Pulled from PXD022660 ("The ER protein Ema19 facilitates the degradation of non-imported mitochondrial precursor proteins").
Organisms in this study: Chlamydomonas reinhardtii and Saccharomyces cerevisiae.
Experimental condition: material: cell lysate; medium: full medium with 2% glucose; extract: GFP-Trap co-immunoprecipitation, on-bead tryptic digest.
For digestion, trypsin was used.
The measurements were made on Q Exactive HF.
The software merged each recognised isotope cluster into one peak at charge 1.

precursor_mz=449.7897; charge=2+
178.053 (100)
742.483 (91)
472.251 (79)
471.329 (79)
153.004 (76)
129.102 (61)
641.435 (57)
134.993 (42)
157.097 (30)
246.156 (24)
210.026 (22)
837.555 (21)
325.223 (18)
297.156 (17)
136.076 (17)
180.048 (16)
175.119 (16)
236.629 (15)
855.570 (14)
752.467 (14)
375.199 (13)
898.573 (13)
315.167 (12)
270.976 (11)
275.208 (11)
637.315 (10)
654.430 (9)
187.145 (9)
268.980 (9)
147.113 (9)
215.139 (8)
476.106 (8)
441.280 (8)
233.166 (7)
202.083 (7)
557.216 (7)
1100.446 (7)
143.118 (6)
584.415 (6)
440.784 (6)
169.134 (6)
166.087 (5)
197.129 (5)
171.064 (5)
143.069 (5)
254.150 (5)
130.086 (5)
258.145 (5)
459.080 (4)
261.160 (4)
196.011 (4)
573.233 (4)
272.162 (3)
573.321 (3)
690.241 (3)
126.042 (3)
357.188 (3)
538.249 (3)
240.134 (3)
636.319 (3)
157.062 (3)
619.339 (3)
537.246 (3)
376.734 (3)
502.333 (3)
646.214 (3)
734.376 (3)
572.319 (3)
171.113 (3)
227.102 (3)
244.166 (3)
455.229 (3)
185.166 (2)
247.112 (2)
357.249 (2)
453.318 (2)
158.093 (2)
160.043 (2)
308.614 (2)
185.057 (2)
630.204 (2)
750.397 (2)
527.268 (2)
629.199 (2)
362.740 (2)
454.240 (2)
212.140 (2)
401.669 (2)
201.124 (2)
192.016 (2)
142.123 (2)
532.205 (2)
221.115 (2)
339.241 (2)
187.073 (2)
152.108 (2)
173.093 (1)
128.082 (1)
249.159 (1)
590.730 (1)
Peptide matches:
1. (carb)-LTGIPVKK (medium)
Fragment assignments: 147.113 is y1 | 275.208 is y2 | 471.329 is y4 | 584.415 is y5 | 641.435 is y6 | 742.483 is y7 | 157.097 is b1 | 258.145 is b2 | 315.167 is b3 | 752.467 is b7 | 376.734 is b7 2+ | 130.086 is y1-NH3 | 357.249 is y3-NH3 | 453.318 is y4-H2O | 362.740 is y7-H2O 2+ | 240.134 is b2-H2O | 297.156 is b3-H2O | 129.102 is a1 | 440.784 is prec-H2O 2+ | 441.280 is prec-NH3 2+ | 898.573 is prec | 254.150 is int. TGI-H2O | 272.162 is int. TGI | 325.223 is int. PVK